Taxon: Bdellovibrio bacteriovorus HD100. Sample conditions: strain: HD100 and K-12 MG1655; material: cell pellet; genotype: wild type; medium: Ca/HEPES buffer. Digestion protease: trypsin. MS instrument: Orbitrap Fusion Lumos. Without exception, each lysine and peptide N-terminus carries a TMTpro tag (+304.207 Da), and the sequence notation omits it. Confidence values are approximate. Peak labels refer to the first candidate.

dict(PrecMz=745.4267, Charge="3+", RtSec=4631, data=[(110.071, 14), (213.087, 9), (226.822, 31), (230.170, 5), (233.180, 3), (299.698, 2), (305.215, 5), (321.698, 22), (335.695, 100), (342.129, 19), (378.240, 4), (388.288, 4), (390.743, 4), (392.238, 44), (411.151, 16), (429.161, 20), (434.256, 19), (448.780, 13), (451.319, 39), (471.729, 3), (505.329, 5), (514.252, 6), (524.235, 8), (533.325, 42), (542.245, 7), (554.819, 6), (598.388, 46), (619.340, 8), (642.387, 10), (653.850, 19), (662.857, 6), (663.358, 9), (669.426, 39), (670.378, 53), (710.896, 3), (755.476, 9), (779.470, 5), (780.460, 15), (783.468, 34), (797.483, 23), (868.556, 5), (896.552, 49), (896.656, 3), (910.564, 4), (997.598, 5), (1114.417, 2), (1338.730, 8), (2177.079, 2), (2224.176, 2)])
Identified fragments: [(451.319, "y1 +K"), (598.388, "y2 +F"), (299.698, "y2²⁺"), (669.426, "y3 +A"), (797.483, "y4 +Q"), (910.564, "y5 +I"), (997.598, "y6 +S"), (1338.730, "y9 +PDE"), (434.256, "b1 +E"), (533.325, "b2 +V"), (670.378, "b3 +H"), (335.695, "b3²⁺"), (783.468, "b4 +L"), (392.238, "b4²⁺"), (896.552, "b5 +L"), (448.780, "b5²⁺"), (554.819, "b7²⁺ +PD"), (619.340, "b8²⁺ +E"), (662.857, "b9²⁺ +S"), (779.470, "y4-H2O"), (780.460, "y4-NH3"), (653.850, "b9-H2O²⁺"), (505.329, "a2"), (642.387, "a3"), (755.476, "a4"), (868.556, "a5"), (213.087, "int. PD"), (342.129, "int. PDE"), (429.161, "int. PDES"), (542.245, "int. PDESI"), (110.071, "immonium H"), (305.215, "tag ion"), (663.358, "b9²⁺ isotope")]
Interpretation: EVHLLPDESIQAFK (99%)
Calculated monoisotopic mass: 2233.2604 Da; Mass error: -0.9 ppm; Bond coverage: 12 of 13; Taxon: Bdellovibrio bacteriovorus